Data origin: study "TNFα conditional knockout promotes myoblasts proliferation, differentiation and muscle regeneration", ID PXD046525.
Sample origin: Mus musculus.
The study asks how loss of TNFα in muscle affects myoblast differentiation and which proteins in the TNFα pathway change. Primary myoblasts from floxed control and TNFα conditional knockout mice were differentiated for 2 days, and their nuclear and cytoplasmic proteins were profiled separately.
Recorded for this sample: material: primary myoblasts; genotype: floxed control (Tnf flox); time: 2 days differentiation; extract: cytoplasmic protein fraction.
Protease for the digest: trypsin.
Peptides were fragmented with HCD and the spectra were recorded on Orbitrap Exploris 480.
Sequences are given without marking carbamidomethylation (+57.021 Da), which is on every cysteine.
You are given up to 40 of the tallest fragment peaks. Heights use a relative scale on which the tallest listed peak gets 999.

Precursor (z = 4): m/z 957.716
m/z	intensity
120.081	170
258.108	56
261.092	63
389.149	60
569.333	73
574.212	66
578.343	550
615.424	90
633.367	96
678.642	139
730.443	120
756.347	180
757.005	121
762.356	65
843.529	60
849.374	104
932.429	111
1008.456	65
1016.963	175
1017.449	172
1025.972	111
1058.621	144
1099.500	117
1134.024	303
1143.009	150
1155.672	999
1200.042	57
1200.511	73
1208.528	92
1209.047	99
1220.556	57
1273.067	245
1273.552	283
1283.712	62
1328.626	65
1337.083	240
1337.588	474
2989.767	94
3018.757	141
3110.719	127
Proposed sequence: FCHEPCRPLHQLATDSTFSMEQPGGTLDLTLIR
Match confidence: 90%
Also possible: none
Modified residues: only the fixed ones
Chemical formula: C165H259N47O52S3
Theoretical neutral mass: 3826.8229 Da
Explained intensity: 74%
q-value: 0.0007
Residues whose order the peaks leave open: F1-E4, P5-T17, G24-T26, L29-R33
Peak labels: 120.08 (imm F); 258.11 (int. EQ); 261.09 (int. ME); 389.15 (int. MEQ); 569.33 (y11-H2O 2+); 574.21 (b4); 578.34 (y11 2+); 615.42 (y5); 633.37 (y12-H2O 2+); 730.44 (y6); 762.36 (b19 3+); 843.53 (y7); 1016.96 (b17-H2O 2+); 1017.45 (b17-NH3 2+); 1025.97 (b17 2+); 1058.62 (y10); 1099.50 (b18 2+); 1134.02 (b19-H2O 2+); 1143.01 (b19 2+); 1155.67 (y11); 1200.04 (b20-NH3 2+); 1208.53 (b20 2+); 1273.07 (b21 2+); 1283.71 (y12); 1337.08 (b22 2+); 1337.59 (b22 2+ isotope)